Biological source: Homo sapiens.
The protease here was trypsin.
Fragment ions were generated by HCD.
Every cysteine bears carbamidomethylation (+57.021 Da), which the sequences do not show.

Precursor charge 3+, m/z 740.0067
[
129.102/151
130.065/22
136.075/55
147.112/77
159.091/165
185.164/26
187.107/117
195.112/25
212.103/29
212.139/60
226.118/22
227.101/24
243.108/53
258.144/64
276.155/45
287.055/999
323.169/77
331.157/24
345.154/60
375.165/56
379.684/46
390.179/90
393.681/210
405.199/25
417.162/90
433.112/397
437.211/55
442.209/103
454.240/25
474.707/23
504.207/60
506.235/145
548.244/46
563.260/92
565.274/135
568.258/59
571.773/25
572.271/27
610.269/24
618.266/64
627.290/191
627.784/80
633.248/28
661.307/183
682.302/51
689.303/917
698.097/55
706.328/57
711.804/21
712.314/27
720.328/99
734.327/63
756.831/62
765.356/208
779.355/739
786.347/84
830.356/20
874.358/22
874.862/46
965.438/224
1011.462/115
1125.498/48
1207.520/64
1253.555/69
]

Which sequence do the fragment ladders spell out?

A neutral mass of 2216.998 Da follows from the precursor at m/z 740.0067 with charge 3+.

y ladder (C-terminus first), start = water + proton (19.018):
y1 147.112: +128.094 = K
y2 276.155: +129.043 = E
y3 405.199: +129.044 = E
y4 568.258: +163.059 = Y
y5 682.302: +114.044 = N
y6 779.355: +97.053 = P
y7 965.438: +186.083 = W
y9 1207.520: +242.082 = a gap (could be N + Q, in either order)
MH+ exceeds the last y ion by 1010.49, corresponding to an unassigned stretch

The b series goes from the N-terminus, and its starting value is a proton (1.007):
b? 618.266: +617.259 = an unassigned stretch
b? 689.303: +71.037 = A
b? 786.347: +97.044 = P
b? 1011.462: +225.115 = a gap (could be P + Q, in either order)
b? 1125.498: +114.036 = N
b? 1253.555: +128.057 = Q

Result: {617.259}AP{225.115}NQWPNYEEK, incomplete where a mass is shown.

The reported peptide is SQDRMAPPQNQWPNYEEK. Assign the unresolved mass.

617.259 = SQDRM (calculated 617.259)
225.115 = PQ (calculated 225.111)
Calculated mass 2216.991 Da; observed 2216.998 Da.

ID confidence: firm, 99%
Identified fragments: 129.102 y1-H2O+, 136.075 imm(Y), 147.112 y1+, 159.091 imm(W), 195.112 internal PP, 212.103 internal PN, 226.118 internal PQ, 243.108 internal QN, 258.144 y2-H2O+, 276.155 y2+, 323.169 internal PPQ, 345.154 b6++, 375.165 internal PNY, 390.179 y6++, 393.681 b7++, 405.199 y3+, 437.211 internal PPQN, 442.209 b8++, 474.707 y7-NH3++, 504.207 internal PNYE, 506.235 b9++, 563.260 b10++, 565.274 internal PPQNQ, 568.258 y4+, 618.266 b5+, 627.290 b11++, 633.248 internal PNYEE, 661.307 a6+, 682.302 y5+, 689.303 b6+, 711.804 b12-NH3++, 720.328 b12++, 734.327 prec-NH3+++, 756.831 y12-NH3++, 765.356 y12++, 779.355 y6+, 786.347 b7+, 965.438 y7+, 1011.462 b9+, 1125.498 b10+, 1207.520 y9+, 1253.555 b11+